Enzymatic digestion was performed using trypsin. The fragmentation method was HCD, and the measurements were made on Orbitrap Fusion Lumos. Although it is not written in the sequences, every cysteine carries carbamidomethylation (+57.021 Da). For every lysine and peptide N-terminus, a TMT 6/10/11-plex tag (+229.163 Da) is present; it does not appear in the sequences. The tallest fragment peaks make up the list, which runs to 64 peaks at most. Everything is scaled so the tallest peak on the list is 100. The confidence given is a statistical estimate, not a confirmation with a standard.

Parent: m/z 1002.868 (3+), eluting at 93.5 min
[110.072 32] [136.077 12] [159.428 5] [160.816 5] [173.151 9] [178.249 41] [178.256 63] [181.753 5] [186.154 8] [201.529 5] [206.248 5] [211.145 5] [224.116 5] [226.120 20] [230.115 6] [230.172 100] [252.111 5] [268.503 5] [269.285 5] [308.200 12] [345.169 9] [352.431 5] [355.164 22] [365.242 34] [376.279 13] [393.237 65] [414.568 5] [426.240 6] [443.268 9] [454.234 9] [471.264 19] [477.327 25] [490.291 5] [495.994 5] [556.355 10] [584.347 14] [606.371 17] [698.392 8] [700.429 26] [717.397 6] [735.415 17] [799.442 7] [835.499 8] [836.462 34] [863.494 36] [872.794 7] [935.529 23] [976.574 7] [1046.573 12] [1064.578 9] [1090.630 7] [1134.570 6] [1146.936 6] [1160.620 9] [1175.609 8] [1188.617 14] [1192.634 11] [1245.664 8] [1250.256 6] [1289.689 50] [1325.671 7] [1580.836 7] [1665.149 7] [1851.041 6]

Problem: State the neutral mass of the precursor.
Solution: 3005.582 Da, found by subtracting 1.00728 from the m/z and multiplying the difference by 3.

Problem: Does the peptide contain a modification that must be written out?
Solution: No, none.

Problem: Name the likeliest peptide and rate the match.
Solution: YPPLYINTQFNHPQEVTEETK
Assignment confidence: confident, 99%
Lower-ranked matches: nothing close

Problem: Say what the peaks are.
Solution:
- whole tag, 230.172
- b1, 393.237
- y9, 1289.689
- b5, 863.494
- a1, 365.242
- y5, 836.462
- immonium H, 110.072
- b4, 700.429
- y2, 477.327
- y6, 935.529
- int. PQE, 355.164
- int. PQ, 226.120
- int. PPLY, 471.264
- y3, 606.371
- y4, 735.415
- int. PPLYI, 584.347
- y1, 376.279
- y7-H2O, 1046.573
- immonium Y, 136.077
- int. PPL, 308.200
- y8, 1192.634
- y7, 1064.578
- int. PQEV, 454.234
- a5, 835.499
- int. PPLYIN, 698.392
- y8-NH3, 1175.609
- b11, 1580.836
- b6, 976.574
- b7, 1090.630
- int. TQ, 230.115
- y4-H2O, 717.397
- b2, 490.291
- int. PL, 211.145
- int. NH-CO, 224.116
- int. NH, 252.111

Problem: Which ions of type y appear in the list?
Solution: y1, y2, y3, y4, y5, y6, y7, y8 and y9.

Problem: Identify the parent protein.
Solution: Lysine 2,3-aminomutase YodO family protein (Dhaf_1337, B8G275), residues 267 to 287.

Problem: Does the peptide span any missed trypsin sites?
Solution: Zero missed sites.